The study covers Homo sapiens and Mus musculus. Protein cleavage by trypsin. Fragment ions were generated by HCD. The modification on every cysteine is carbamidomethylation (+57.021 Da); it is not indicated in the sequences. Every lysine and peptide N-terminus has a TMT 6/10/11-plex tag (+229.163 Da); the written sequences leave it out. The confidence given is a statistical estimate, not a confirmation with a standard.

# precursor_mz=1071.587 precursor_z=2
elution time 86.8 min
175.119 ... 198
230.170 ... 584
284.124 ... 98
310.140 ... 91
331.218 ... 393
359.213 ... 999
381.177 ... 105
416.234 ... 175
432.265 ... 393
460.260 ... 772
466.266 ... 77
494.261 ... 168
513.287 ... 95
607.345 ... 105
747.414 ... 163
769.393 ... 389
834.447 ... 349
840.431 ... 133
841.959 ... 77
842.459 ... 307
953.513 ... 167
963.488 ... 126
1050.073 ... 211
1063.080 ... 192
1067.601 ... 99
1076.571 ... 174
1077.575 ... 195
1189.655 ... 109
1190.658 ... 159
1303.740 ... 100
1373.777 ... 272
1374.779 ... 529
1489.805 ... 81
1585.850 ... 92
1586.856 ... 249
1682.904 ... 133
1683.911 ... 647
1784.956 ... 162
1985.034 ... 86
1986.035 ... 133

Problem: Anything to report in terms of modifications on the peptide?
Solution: None.

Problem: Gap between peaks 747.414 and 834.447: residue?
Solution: The gap amounts to 87.033; the matching residue is serine (S) at residue mass 87.032.

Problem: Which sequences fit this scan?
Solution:
* ETPPDALILESPFTNIR	99%

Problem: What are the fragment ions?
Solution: y1 175.119, cleaved tag 230.170, int PDA 284.124, int PPD 310.140, a1 331.218, b1 359.213, int PPDA 381.177, a2 432.265, b2 460.260, int PPDAL 494.261, int PPDALI 607.345, y6 747.414, b5 769.393, y7 834.447, b6 840.431, y15^2 841.959, b7 953.513, y8 963.488, prec-NH3^2 1063.080, y9 1076.571, y9 iso1 1077.575, y10 1189.655, y10 iso1 1190.658, y12 1373.777, y14 1585.850, y15 1682.904